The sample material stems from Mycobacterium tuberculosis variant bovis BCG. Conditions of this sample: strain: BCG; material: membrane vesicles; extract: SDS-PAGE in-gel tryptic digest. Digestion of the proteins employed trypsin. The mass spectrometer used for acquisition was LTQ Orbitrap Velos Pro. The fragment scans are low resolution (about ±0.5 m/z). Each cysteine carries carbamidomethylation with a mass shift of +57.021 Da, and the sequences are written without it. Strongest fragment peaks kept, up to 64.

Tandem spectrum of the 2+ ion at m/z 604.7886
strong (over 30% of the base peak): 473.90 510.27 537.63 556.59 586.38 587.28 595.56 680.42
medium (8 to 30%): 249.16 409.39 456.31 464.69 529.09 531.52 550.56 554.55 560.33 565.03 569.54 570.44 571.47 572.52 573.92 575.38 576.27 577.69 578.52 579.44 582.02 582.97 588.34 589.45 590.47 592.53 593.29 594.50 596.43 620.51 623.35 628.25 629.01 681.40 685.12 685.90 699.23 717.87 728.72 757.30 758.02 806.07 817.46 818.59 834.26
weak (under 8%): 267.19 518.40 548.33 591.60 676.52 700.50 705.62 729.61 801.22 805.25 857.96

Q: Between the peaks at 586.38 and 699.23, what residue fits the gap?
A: Measured gap 112.85 versus residue mass 113.08: a match to leucine or isoleucine (L/I).

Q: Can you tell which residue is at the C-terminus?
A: R (arginine).

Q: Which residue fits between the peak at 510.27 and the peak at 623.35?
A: The interval measures 113.08 and matches leucine or isoleucine (L/I), residue mass 113.08.

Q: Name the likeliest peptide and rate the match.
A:
- FDEHGISFTR (near certain, 99%)

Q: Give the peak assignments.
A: prec-18^2 (595.56); y6 (680.42); b5 (586.38); y8^2 (473.90); y4 (510.27); y7^2 (409.39); y9^2 (531.52); b6 (699.23); b4 (529.09); y7 (817.46); y5 (623.35)

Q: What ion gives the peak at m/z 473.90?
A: m/z 473.90 corresponds to y8^2, i.e. the last 8 residues (EHGISFTR), charge 2+.